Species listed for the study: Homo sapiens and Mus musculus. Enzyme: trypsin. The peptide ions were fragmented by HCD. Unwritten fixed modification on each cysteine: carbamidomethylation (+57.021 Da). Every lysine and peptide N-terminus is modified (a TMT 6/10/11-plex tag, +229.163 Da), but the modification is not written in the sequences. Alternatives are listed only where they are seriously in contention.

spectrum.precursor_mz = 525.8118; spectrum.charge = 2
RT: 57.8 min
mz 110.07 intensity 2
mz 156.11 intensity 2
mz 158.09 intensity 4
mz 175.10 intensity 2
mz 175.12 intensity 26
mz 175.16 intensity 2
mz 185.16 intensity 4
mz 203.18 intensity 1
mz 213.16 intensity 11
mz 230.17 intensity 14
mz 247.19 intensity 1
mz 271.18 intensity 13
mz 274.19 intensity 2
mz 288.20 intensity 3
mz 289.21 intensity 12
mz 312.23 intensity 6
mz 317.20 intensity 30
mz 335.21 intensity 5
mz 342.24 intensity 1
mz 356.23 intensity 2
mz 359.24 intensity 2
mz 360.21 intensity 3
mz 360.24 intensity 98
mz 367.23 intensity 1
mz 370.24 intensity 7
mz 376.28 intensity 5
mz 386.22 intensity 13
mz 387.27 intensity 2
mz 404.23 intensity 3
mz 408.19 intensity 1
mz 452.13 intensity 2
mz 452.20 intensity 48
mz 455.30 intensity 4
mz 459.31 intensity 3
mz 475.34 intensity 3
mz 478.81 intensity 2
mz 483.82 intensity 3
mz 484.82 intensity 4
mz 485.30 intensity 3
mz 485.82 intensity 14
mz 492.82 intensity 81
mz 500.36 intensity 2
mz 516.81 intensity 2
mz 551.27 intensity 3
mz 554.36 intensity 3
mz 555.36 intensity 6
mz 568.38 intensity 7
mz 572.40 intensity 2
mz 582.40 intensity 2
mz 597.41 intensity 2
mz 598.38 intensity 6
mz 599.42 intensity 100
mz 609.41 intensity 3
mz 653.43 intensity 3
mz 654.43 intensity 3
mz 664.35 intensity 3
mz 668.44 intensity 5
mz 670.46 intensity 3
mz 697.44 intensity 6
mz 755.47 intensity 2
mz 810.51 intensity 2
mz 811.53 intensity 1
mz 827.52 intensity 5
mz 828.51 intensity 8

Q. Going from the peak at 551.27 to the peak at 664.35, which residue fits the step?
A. The gap equals 113.08 and corresponds to leucine or isoleucine (L/I), which has a residue mass of 113.08.

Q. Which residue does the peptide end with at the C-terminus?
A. R, arginine.

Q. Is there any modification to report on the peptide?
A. The answer is yes: oxidation on M2.

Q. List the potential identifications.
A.
1. SM[+15.9949]SIVLR (confidence 0.95)

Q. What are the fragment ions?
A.
  175.12 y1
  288.20 y2
  387.27 y3
  500.36 y4
  317.20 b1
  551.27 b3
  664.35 b4
  158.09 y1-NH3
  271.18 y2-NH3
  370.24 y3-NH3
  289.21 a1
  516.81 precursor-H2O 2+
  230.17 cleaved tag